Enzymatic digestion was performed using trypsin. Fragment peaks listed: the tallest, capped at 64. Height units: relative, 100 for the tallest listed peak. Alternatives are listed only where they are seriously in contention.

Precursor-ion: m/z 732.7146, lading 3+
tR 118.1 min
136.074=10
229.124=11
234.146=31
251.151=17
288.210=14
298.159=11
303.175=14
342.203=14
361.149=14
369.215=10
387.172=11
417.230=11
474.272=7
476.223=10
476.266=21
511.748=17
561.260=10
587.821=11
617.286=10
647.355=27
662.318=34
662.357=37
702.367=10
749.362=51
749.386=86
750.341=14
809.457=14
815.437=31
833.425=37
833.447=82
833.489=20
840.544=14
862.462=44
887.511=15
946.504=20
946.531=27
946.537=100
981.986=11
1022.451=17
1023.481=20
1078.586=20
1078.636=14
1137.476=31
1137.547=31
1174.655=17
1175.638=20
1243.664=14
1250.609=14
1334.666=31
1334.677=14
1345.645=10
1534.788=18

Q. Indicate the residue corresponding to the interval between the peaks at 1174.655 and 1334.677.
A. With a residue mass of 160.031, cysteine (C) with carbamidomethylation matches the gap of 160.022.

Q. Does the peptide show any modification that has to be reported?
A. Yes, the peptide carries carbamidomethylation on C12.

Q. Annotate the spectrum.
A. y2 at 234.146; b2 at 251.151; int. ILD at 342.203; b8 2+ at 417.230; y4 at 476.266; y9 2+ at 511.748; b11 2+ at 587.821; y11-NH3 2+ at 617.286; b6 at 647.355; y7 at 749.362; b8-H2O at 815.437; b8 at 833.447; y8 at 862.462; b9 at 946.537; b18 2+ at 981.986; b11 at 1174.655; y11 at 1250.609; b12 at 1334.677; y12-H2O at 1345.645; b14 at 1534.788

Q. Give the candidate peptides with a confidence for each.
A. LHPEGISVILDC[Carbamidomethyl]LSGEEISK 99%